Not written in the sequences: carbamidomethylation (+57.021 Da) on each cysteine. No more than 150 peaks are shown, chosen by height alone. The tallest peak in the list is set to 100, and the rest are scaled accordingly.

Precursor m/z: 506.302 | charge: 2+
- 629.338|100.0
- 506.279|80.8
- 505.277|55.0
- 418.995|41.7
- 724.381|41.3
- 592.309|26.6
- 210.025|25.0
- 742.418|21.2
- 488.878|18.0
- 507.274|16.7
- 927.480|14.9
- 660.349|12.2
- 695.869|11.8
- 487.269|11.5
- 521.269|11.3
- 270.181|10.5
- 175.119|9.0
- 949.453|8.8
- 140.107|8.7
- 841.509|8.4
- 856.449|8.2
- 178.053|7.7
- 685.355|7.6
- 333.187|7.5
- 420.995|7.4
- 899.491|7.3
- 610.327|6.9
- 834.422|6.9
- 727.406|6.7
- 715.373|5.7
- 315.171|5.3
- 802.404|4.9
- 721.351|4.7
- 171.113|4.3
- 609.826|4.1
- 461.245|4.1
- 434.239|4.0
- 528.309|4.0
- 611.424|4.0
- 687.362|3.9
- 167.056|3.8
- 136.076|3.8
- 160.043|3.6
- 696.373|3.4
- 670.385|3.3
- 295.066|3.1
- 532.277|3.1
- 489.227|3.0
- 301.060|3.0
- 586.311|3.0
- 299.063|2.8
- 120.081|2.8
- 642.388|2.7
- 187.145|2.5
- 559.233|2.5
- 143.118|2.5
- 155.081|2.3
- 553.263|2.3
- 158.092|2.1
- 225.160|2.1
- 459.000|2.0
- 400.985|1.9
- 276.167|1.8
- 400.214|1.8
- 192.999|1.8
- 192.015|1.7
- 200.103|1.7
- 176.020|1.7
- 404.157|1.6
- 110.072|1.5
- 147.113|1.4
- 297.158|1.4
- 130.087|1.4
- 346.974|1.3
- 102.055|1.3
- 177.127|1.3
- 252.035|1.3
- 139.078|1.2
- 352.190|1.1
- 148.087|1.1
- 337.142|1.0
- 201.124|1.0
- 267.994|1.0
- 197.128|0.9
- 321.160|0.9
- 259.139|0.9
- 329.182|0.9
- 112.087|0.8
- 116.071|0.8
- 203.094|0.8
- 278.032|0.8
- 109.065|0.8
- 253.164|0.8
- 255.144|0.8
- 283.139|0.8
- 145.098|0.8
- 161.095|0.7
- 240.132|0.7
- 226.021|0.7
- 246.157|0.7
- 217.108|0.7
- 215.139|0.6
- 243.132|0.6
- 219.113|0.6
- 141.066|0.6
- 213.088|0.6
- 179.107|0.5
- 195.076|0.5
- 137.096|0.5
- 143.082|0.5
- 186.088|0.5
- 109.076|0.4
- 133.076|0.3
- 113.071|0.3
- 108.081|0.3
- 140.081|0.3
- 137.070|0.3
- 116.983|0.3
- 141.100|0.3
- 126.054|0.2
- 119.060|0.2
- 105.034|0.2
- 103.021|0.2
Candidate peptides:
#1 GLVIPAQGTR [very high, 99%]
Mods: none
Intensity explained: 23%
Bond coverage: 8 of 9
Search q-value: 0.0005
Neutral mass: 1010.589 Da
Annotation: 629.338 -> y6, 742.418 -> y7, 270.181 -> b3, 175.119 -> y1, 333.187 -> y3, 315.171 -> y6++, 171.113 -> b2, 461.245 -> y4, 532.277 -> y5, 143.118 -> a2, 158.092 -> y1-NH3, 276.167 -> y2, 259.139 -> y2-NH3, 112.087 -> R-NH3 immonium

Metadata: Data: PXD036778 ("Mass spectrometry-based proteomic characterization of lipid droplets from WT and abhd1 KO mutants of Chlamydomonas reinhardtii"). Source organism: Chlamydomonas reinhardtii. Recorded for this sample: material: isolated lipid droplets; treatment: nitrogen starvation; genotype: abhd1-2 knockout. The proteins had been digested by trypsin. The experiment used Q Exactive HF as its mass spectrometer.